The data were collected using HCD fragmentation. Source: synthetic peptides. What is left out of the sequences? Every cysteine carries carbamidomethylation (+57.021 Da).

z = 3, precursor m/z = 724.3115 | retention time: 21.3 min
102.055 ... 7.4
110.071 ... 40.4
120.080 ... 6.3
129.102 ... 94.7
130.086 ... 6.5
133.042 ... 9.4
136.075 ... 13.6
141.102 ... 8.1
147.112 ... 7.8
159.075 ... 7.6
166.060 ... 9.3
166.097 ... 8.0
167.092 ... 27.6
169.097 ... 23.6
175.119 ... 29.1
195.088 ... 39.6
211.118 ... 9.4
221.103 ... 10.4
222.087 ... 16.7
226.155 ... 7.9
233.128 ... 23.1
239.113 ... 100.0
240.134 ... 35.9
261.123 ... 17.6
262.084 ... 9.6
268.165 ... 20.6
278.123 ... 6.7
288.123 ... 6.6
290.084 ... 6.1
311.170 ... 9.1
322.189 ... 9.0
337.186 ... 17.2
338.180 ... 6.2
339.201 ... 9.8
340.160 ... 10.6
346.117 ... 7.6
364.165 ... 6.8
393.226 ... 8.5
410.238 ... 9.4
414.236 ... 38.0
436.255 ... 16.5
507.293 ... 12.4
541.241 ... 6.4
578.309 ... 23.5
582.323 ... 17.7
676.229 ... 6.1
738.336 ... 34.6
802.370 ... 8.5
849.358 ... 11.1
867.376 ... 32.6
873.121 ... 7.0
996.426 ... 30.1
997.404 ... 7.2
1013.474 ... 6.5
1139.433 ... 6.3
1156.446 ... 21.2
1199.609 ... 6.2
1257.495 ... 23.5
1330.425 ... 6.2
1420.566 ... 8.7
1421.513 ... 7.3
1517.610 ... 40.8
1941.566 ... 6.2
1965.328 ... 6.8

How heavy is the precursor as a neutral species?
The calculation (m/z − 1.00728) × 3 returns 2169.913 Da.

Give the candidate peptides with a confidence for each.
THTGEKPYTCEECGQAFR
ID confidence: 0.99

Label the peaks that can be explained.
175.119 → y1
322.189 → y2
393.226 → y3
578.309 → y5
738.336 → y6
867.376 → y7
996.426 → y8
1156.446 → y9
1257.495 → y10
1420.566 → y11
1517.610 → y12
239.113 → b2
340.160 → b3
849.358 → y7-H2O
1139.433 → y9-NH3
221.103 → b2-H2O
211.118 → a2
159.075 → internal TG
226.155 → internal KP
233.128 → internal PY-CO
261.123 → internal PY
262.084 → internal TC
346.117 → internal CGQ
102.055 → immonium E
110.071 → immonium H
120.080 → immonium F
133.042 → immonium C(cam)
136.075 → immonium Y